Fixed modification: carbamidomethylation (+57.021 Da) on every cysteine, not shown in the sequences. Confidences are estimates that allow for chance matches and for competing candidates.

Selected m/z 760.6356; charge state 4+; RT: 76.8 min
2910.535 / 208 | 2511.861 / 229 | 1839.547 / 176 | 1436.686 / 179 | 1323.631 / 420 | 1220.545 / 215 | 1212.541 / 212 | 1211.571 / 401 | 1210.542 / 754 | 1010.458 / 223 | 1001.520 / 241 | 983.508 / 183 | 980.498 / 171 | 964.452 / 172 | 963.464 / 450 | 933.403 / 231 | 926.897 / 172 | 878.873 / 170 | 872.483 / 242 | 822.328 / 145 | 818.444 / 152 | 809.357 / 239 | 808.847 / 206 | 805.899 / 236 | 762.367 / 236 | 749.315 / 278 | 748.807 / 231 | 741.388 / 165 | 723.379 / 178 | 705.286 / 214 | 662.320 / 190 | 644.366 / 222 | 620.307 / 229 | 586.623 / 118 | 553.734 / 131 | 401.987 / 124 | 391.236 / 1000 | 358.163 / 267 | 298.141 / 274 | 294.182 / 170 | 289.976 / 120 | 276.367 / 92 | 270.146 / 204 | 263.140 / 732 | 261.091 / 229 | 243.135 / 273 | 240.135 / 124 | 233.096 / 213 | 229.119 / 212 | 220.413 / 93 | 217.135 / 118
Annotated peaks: y2 at 294.182; y3 at 391.236; y5 at 620.307; y8 at 980.498; y10 at 1210.542; y11 at 1323.631; y11++ at 662.320; y13++ at 762.367; y14++ at 805.899; y17++ at 963.464; b6 at 644.366; b8 at 872.483; b9 at 1001.520; b2-H2O at 240.135; b7-H2O at 741.388; b9-H2O at 983.508; int ID at 229.119; int MT at 233.096; int LE at 243.135; int DLE at 358.163
Peptide matches:
  EKVSSIDLEIDSLSSLLDDMTKNDPFK 99%
PTMs: none | Molecular formula: C131H215N31O49S | Error: +4.2 ppm | Bond coverage: 12 of 26 | From protein: Zyxin (ZYX, Q15942) | Location: 139-165 | Species: Homo sapiens | Neutral mass: 3038.513 Da | Order not shown by the fragments: E1-I6, D7-L8, D11-L13, S15-L16, M20-K22, N23-D24, F26-K27

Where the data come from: Species of origin: Homo sapiens. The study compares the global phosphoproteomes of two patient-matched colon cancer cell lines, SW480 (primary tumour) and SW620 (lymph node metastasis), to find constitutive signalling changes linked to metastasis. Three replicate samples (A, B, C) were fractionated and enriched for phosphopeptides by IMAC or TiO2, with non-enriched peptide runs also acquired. Conditions of this sample: material: cultured colon cancer cells; method: Q Exactive LC-MS/MS. The digestion used trypsin. Fragmented using HCD.